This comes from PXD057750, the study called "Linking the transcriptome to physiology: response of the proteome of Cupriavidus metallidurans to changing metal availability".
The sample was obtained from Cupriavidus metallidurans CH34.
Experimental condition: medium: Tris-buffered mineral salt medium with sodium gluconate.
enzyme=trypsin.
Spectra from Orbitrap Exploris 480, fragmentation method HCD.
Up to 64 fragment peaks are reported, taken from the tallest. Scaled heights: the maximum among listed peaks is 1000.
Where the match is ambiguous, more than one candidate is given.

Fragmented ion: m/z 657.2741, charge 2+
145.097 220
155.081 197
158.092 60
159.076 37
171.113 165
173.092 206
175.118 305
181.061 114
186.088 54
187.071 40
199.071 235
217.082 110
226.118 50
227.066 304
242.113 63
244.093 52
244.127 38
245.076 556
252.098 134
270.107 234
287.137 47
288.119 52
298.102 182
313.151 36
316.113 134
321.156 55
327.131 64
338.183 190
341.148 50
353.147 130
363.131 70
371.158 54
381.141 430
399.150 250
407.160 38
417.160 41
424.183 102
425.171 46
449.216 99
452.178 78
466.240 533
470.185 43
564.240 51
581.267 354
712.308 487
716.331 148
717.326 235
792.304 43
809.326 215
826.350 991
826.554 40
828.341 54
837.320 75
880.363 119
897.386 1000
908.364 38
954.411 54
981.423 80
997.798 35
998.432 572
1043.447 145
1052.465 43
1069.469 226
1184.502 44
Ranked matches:
1) EDATANMDQYR (confidence 0.99)
Monoisotopic mass: 1312.5354 Da
Error: -1.3 ppm
Share of listed intensity explained: 72%
Cleavages seen: 10 of 10
Protein match: Peptide chain release factor 1 (prfA, Q1LIF3)
Residues: 26-36
Organism: Cupriavidus metallidurans
Measured neutral mass: 1312.534 Da
Peak identities: 145.097 = internal AT-CO, 155.081 = internal AT-H2O, 158.092 = y(1)-NH3, 159.076 = internal DA-CO, 173.092 = internal AT, 175.118 = y(1), 186.088 = internal AN, 187.071 = internal DA, 217.082 = a(2), 226.118 = internal ATA-H2O, 227.066 = b(2)-H2O, 244.093 = internal DQ, 244.127 = internal ATA, 245.076 = b(2), 287.137 = internal TAN, 288.119 = a(3), 298.102 = b(3)-H2O, 316.113 = b(3), 321.156 = y(2)-NH3, 338.183 = y(2), 399.150 = b(4)-H2O, 417.160 = b(4), 449.216 = y(3)-NH3, 466.240 = y(3), 470.185 = b(5)-H2O, 564.240 = y(4)-NH3, 581.267 = y(4), 712.308 = y(5), 809.326 = y(6)-NH3, 826.350 = y(6), 880.363 = y(7)-NH3, 897.386 = y(7), 998.432 = y(8), 1069.469 = y(9), 1184.502 = y(10)